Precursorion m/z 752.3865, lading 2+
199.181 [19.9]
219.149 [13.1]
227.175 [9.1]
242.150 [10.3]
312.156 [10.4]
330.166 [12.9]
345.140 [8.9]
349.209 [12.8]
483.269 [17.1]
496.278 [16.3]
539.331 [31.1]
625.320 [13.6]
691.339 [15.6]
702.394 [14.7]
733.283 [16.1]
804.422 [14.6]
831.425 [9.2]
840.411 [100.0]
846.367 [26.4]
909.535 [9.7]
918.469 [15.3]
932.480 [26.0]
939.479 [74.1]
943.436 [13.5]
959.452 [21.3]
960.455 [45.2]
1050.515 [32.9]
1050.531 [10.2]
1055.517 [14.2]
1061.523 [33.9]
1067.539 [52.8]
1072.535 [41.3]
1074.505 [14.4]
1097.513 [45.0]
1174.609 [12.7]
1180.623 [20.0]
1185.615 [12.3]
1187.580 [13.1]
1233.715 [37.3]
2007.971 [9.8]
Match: ESLLEQLDLSNSR (prob. 0.90)
Chemical formula: C62H106N18O25
Theoretical neutral mass: 1502.7577 Da
Bonds covered: 5 of 12
From protein: Protein MLP1 (MLP1, Q02455)
Protein positions: 1097-1109
Species: Saccharomyces cerevisiae
Assigned peaks:
- b3-H2O, 312.156
- b3, 330.166
- y6, 691.339
- y7, 804.422
- y8, 932.480
- y9, 1061.523
- y10, 1174.609

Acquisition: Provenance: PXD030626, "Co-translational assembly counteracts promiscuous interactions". This sample is of Saccharomyces cerevisiae origin. Conditions of this sample: material: affinity pull-down eluate. Proteolysis was carried out with trypsin. Spectra from Orbitrap Fusion Lumos. Where isotope peaks gave a fragment's charge, it was converted to its singly charged m/z.